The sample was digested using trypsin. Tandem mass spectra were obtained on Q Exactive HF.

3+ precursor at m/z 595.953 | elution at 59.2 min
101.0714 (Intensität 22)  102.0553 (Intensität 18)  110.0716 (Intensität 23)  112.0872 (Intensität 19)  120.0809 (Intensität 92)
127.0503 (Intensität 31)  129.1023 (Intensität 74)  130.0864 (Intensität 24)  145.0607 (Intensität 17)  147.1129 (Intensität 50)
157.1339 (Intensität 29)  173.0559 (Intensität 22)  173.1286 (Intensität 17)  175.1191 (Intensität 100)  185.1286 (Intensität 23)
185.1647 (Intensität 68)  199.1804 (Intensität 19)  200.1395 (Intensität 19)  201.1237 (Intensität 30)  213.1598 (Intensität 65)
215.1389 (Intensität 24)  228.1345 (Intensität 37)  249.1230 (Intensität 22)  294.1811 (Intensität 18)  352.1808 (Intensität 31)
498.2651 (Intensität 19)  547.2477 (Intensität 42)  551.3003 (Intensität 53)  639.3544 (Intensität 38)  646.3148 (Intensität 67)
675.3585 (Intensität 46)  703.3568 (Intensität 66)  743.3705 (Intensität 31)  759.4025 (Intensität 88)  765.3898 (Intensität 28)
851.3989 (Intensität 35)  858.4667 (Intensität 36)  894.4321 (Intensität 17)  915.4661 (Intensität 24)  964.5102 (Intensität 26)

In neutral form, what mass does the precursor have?
From (m/z − 1.00728) × 3 we get 1784.837 Da.

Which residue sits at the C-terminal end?
Arginine [R].

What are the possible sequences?
GDQM[+15.9949]ELTHVLVENER, 99%

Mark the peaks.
[(101.0714, "immonium Q"), (102.0553, "immonium E"), (110.0716, "immonium H"), (112.0872, "immonium R-17"), (145.0607, "a2"), (173.0559, "b2"), (175.1191, "y1"), (498.2651, "y8^2+"), (547.2477, "y4"), (646.3148, "y5"), (743.3705, "y12^2+"), (759.4025, "y6"), (858.4667, "y7")]

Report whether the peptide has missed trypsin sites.
No.

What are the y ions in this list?
y1, y4, y5, y6, y7, y8 and y12.